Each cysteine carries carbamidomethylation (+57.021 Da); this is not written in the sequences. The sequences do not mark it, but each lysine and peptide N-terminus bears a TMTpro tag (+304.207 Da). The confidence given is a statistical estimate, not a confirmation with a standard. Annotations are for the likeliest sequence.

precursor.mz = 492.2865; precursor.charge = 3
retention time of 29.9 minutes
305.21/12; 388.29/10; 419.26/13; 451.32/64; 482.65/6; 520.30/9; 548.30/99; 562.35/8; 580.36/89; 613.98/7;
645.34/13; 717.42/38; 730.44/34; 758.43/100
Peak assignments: 451.32 = y1 +K, 580.36 = y2 +E, 717.42 = y3 +H, 419.26 = b1 +N, 548.30 = b2 +E, 645.34 = b3 +P, 758.43 = b4 +L, 562.35 = y2-H2O, 520.30 = a2, 730.44 = a4, 305.21 = intact tag
Plausible peptides: {"NEPLHEK": 0.99}
PTMs: only the fixed ones
Calculated monoisotopic mass: 1473.8437 Da
Mass error: -4.1 ppm
Matched intensity: 95%
Species: Homo sapiens
Neutral mass: 1473.838 Da
Order not fixed by the main ion series: none

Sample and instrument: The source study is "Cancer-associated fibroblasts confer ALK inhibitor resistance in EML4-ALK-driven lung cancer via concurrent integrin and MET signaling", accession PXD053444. Biological source: Homo sapiens. Recorded for this sample: run type: fraction series; extract: whole proteome (no phospho-enrichment); tmt channels: vehicle (DMSO) or ALK inhibitor (AL1), monoculture or coculture with fibroblasts, 4 replicates each; fraction: 10. For digestion, trypsin was used. The spectra were recorded on Q Exactive.